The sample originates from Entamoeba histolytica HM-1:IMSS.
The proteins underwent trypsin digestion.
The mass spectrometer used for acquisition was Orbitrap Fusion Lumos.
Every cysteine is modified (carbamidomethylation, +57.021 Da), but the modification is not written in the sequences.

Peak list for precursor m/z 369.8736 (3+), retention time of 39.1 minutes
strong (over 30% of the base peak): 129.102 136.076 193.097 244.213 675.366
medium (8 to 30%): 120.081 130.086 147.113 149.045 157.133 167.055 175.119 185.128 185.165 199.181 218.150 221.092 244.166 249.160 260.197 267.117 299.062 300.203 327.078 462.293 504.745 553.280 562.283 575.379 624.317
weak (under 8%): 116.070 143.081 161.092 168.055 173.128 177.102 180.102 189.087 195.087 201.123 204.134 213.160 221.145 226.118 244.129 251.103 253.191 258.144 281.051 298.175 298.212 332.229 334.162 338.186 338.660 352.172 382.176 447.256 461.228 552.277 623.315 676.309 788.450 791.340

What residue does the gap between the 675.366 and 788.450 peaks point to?
Taking the difference yields 113.084, in agreement with leucine or isoleucine (L/I), residue mass 113.084.

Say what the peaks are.
129.102 → y1-H2O
130.086 → y1-NH3
136.076 → imm Y
147.113 → y1
193.097 → a2
204.134 → y2
221.092 → b2
332.229 → y3
338.186 → y6²⁺
447.256 → y4
562.283 → y5
675.366 → y6
788.450 → y7

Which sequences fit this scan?
GYVIIDDKGK [near certain, 99%]

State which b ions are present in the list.
b2.